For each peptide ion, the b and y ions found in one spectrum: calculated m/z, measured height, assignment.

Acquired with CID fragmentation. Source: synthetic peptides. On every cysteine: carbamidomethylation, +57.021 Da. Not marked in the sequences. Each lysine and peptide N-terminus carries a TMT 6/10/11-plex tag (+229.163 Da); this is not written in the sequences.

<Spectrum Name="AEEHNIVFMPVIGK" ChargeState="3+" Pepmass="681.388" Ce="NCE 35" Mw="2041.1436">
<mz>348.679 371.755 376.276 405.701 430.250 433.297 437.275 462.243 510.809 511.777 546.381 560.344 585.311 645.450 650.831 696.351 699.358 742.502 748.892 805.434 833.945 873.543 923.478 1020.611 1022.547 1119.680 1169.615 1300.656</mz>
<intensity>1 17 9 12 2 37 5 28 2 43 19 2 100 6 79 2 5 89 14 25 7 11 2 14 4 5 3 9</intensity>
<ion>"b4 2+" "y5 2+" "y1" "b5 2+" "b2" "y2" "y6 2+" "b6 2+" "y7 2+" "b7 2+" "y3" "y8 2+" "b8 2+" "y4" "b9 2+" "b4" "b10 2+" "y5" "b11 2+" "b12 2+" "b13 2+" "y6" "b6" "y7" "b7" "y8" "b8" "b9"</ion>
</Spectrum>

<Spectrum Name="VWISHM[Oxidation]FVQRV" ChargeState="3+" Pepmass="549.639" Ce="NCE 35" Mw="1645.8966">
<mz>398.213 402.246 426.750 466.742 500.268 501.314 510.258 515.318 573.802 623.336 628.402 648.383 687.366 715.434 795.418 852.493</mz>
<intensity>7 21 86 50 100 57 57 29 21 14 36 93 14 71 57 14</intensity>
<ion>"y6 2+" "y3" "b5 2+" "y7 2+" "b6 2+" "y4" "y8 2+" "b2" "b7 2+" "b8 2+" "b3" "y5" "b9 2+" "b4" "y6" "b5"</ion>
</Spectrum>

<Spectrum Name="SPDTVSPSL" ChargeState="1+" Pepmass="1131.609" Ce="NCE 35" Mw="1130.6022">
<mz>317.202 403.219 529.282 630.330 729.398 815.415 816.430 913.483 1000.515</mz>
<intensity>3 3 72 40 80 25 100 4 18</intensity>
<ion>"b1" "y4" "b3" "b4" "b5" "y8" "b6" "b7" "b8"</ion>
</Spectrum>

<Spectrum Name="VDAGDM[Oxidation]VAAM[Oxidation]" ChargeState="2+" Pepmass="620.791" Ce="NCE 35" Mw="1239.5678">
<mz>237.090 308.127 329.239 407.196 444.266 515.303 554.231 572.324 669.258 687.351 726.280 797.317 834.386 912.344 933.455 1004.492 1075.529</mz>
<intensity>41 28 3 11 4 10 4 5 2 4 1 2 21 4 69 100 100</intensity>
<ion>"y2" "y3" "b1" "y4" "b2" "b3" "y5" "b4" "y6" "b5" "y7" "y8" "b6" "y9" "b7" "b8" "b9"</ion>
</Spectrum>